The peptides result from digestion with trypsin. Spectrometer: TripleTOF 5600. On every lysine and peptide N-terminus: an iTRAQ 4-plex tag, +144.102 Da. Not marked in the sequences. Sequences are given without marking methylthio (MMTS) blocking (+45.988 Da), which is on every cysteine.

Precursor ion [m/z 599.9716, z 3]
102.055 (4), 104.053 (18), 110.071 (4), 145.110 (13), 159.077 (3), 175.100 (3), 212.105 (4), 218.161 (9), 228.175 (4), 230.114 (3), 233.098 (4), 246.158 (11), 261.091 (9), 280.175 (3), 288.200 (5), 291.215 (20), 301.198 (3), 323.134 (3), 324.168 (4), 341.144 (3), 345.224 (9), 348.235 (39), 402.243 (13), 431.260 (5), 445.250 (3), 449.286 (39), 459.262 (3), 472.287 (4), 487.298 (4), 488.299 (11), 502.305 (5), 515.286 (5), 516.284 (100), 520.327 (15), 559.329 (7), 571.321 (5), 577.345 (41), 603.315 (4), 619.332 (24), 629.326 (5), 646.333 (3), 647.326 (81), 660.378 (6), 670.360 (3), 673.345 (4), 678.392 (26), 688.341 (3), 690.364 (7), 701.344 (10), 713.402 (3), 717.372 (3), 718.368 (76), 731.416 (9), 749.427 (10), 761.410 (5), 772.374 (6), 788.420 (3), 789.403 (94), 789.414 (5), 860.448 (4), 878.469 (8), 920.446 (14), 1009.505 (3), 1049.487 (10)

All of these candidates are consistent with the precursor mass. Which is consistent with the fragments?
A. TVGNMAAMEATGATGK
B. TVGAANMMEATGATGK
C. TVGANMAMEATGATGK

The answer is A, TVGNMAAMEATGATGK. b and y ions matched: 18 for A, 15 for B and 16 for C.

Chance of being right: 0.99
Marked peaks:
| m/z | ion |
|---|---|
| 102.055 | immonium E |
| 104.053 | immonium M |
| 145.110 | tag ion |
| 159.077 | internal-TG |
| 212.105 | internal-ATG-H2O |
| 218.161 | a1 |
| 230.114 | internal-ATG |
| 233.098 | internal-ME-CO |
| 246.158 | b1 |
| 261.091 | internal-ME |
| 280.175 | y5-H2O++ |
| 291.215 | y1 |
| 345.224 | b2 |
| 348.235 | y2 |
| 402.243 | b3 |
| 449.286 | y3 |
| 502.305 | y4-H2O |
| 516.284 | b4 |
| 520.327 | y4 |
| 559.329 | y5-H2O |
| 577.345 | y5 |
| 619.332 | a5 |
| 629.326 | b5-H2O |
| 647.326 | b5 |
| 660.378 | y6-H2O |
| 678.392 | y6 |
| 701.344 | b6-NH3 |
| 718.368 | b6 |
| 731.416 | y7-H2O |
| 749.427 | y7 |
| 761.410 | a7 |
| 772.374 | b7-NH3 |
| 789.403 | b7 |
| 860.448 | y8-H2O |
| 878.469 | y8 |
| 920.446 | b8 |
| 1009.505 | y9 |
| 1049.487 | b9 |